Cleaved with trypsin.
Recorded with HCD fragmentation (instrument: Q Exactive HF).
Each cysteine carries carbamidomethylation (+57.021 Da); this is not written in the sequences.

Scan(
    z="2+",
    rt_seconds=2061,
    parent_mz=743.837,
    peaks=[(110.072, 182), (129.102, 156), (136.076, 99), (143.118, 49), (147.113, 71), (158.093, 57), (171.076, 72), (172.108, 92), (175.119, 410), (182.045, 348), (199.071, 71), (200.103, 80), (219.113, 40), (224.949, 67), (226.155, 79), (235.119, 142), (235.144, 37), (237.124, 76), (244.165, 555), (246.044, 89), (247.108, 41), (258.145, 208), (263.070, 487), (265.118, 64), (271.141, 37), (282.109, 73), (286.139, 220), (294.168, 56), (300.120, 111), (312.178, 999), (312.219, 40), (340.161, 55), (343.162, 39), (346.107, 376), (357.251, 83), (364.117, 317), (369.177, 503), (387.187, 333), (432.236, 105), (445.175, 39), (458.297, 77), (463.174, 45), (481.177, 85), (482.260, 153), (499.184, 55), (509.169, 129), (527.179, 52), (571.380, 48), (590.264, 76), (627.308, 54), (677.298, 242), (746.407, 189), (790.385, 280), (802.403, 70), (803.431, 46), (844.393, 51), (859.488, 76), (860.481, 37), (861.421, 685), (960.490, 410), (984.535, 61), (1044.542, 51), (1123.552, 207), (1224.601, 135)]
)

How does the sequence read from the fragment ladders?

Precursor neutral mass is 1485.659 Da (m/z 743.837, charge state 2+).

The y series is read from the C-terminus and starts from water plus a proton (19.018):
y1 175.119: +156.101 = R
y2 312.178: +137.059 = H
y4 590.264: +278.086 = a gap (could be D + Y, or M + M(+15.99), in either order)
y5 677.298: +87.034 = S
y6 790.385: +113.087 = L/I
y7 861.421: +71.036 = A
y8 960.490: +99.069 = V
y9 1123.552: +163.062 = Y
y10 1224.601: +101.049 = T
Whole peptide (MH+) minus the last y ion: 262.07 = a gap (could be D + M(+15.99), or M + M, in either order)

We read the b series from the N-terminus, starting from a proton (1.007):
b2 263.070: +262.063 = a gap (could be D + M(+15.99), or M + M, in either order)
b3 364.117: +101.047 = T
b4 527.179: +163.062 = Y

Reading, N- to C-terminus: [262.063 Da]TYVALS[278.086 Da]HR (unresolved stretches are given as masses). Each L may be isoleucine.

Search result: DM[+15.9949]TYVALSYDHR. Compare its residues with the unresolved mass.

Gap 262.063 -> DM[+15.9949] (262.062)
Gap 278.086 -> YD (278.090)
Whole peptide: calculated 1485.656 Da, measured 1485.659.

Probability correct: 99%
Explained peaks: y2 (312.178), y7 (861.421), b2 (263.070), y1 (175.119), y8 (960.490), b3-H2O (346.107), b3 (364.117), y6 (790.385), y5 (677.298), y9 (1123.552), immonium H (110.072), y10 (1224.601), b4-H2O (509.169), b3-CH4SO (300.120), immonium Y (136.076), internal-TY-CO (237.124), y4 (590.264), b2-CH4SO (199.071), internal-TY (265.118), y1-NH3 (158.093), y2-H2O (294.168), a4 (499.184), b4 (527.179), y7-NH3 (844.393), internal-TY-H2O (247.108)